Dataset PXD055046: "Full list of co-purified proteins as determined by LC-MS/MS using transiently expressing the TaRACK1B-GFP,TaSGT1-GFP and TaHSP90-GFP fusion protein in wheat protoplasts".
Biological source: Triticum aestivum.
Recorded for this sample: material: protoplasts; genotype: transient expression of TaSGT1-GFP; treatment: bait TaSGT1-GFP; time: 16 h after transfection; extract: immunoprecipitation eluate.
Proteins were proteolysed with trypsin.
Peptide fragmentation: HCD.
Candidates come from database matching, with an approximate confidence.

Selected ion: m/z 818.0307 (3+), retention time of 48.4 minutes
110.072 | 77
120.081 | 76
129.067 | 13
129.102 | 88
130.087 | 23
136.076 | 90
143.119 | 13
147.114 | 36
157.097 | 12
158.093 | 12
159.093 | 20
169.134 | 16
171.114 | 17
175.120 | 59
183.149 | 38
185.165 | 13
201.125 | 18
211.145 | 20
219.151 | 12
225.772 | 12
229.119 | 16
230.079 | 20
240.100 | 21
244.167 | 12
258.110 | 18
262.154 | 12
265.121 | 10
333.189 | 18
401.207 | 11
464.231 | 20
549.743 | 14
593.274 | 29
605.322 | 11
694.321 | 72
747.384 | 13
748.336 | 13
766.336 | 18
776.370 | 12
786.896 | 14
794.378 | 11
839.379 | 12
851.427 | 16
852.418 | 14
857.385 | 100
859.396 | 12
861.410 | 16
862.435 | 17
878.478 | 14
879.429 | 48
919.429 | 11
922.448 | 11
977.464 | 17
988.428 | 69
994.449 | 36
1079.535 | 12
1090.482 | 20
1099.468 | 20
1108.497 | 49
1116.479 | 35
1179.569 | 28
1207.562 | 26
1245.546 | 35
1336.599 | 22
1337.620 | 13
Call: EYRDTTLN(deam)GGVEQMYTEMASR
Estimated confidence: 0.99
PTMs: deamidation on N8; Chemical formula: C101H158N28O39S2; Precursor error: +0.8 ppm; Intensity explained: 63%; Neutral mass: 2451.070 Da; Order taken from the database: E1-T6
Fragment matches: 129.102 -> internal GV-CO; 136.076 -> immonium Y; 157.097 -> internal GV; 158.093 -> y1-NH3; 175.120 -> y1; 201.125 -> internal LN(deam)-CO; 229.119 -> internal LN(deam); 230.079 -> internal N(deam)GG; 240.100 -> internal EQ-H2O; 258.110 -> internal EQ; 262.154 -> y2; 265.121 -> a2; 333.189 -> y3; 464.231 -> y4; 549.743 -> y9-H2O 2+; 593.274 -> y5; 694.321 -> y6; 748.336 -> b6-H2O; 766.336 -> b6; 839.379 -> y7-H2O; 851.427 -> a7; 857.385 -> y7; 861.410 -> b7-H2O; 879.429 -> b7; 988.428 -> y8; 994.449 -> b8; 1090.482 -> b10-H2O; 1099.468 -> y9-NH3; 1108.497 -> b10; 1116.479 -> y9; 1179.569 -> a11; 1207.562 -> b11; 1336.599 -> b12